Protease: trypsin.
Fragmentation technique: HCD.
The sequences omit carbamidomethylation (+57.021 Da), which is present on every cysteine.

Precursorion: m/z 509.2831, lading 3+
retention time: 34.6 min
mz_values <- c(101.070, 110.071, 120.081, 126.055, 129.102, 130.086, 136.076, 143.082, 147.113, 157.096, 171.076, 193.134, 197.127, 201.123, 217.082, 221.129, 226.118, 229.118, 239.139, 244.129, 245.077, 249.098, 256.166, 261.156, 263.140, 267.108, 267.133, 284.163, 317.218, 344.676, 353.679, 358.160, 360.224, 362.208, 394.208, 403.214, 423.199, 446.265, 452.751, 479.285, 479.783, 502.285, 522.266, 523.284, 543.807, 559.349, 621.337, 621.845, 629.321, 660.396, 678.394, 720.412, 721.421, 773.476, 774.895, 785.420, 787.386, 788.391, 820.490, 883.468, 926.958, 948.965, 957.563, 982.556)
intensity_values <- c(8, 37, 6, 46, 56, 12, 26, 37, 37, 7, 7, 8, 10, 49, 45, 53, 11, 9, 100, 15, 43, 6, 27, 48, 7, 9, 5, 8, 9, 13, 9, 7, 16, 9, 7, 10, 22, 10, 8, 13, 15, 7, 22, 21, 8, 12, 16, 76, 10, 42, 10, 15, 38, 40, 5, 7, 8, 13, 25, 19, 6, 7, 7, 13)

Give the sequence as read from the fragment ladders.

The precursor's neutral mass is 1524.827 Da, given m/z 509.2831 and charge 3+.

The y ladder begins at 19.018 (water plus a proton) and is read from the C-terminus:
y1 147.113: +128.095 = K
y2 261.156: +114.043 = N
y3 360.224: +99.068 = V
y4 523.284: +163.060 = Y
y6 721.421: +198.137 = perhaps V + V
y7 820.490: +99.069 = V
y8 957.563: +137.073 = H
Subtracting the last y ion from MH+: 568.27 = an unresolved gap

The b ladder begins at 1.007 (a proton) and is read from the N-terminus:
b1 171.076: +170.069 = Q with the terminal +42.01
b2 284.163: +113.087 = L/I

From b 284.163, y 957.563 and the neutral mass: 285.12 = an unresolved gap

From these steps alone: (+42.01)-QL(285.12 Da)HV(198.137 Da)YVNK. Leu and Ile weigh the same, so both are written L.

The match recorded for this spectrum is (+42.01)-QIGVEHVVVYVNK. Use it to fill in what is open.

GVE weighs 285.132, for the gap of 285.12.
VV weighs 198.137, for the gap of 198.137.
Total: 1524.830 Da calculated, 1524.827 Da from the precursor.

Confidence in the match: confident, 99%
Fragment assignments: immonium Q = 101.07; immonium H = 110.07; y1-H2O = 129.10; y1-NH3 = 130.09; immonium Y = 136.08; a1 = 143.08; y1 = 147.11; int(GV) = 157.10; b1 = 171.08; int(VE-CO) = 201.12; int(VE) = 229.12; y2-NH3 = 244.13; int(EH-H2O) = 249.10; a2 = 256.17; y2 = 261.16; int(VY) = 263.14; int(EH) = 267.11; b2-NH3 = 267.13; b2 = 284.16; b6-H2O^2 = 344.68; b6^2 = 353.68; y3 = 360.22; int(VVY) = 362.21; b7-H2O^2 = 394.21; b7^2 = 403.21; int(GVEH) = 423.20; b8^2 = 452.75; y8^2 = 479.29; y8^2+i = 479.78; b9^2 = 502.29; y4 = 523.28; y9^2 = 543.81; y11^2 = 621.85; y12^2 = 678.39; y6 = 721.42; b7-NH3 = 788.39; y7 = 820.49; y8 = 957.56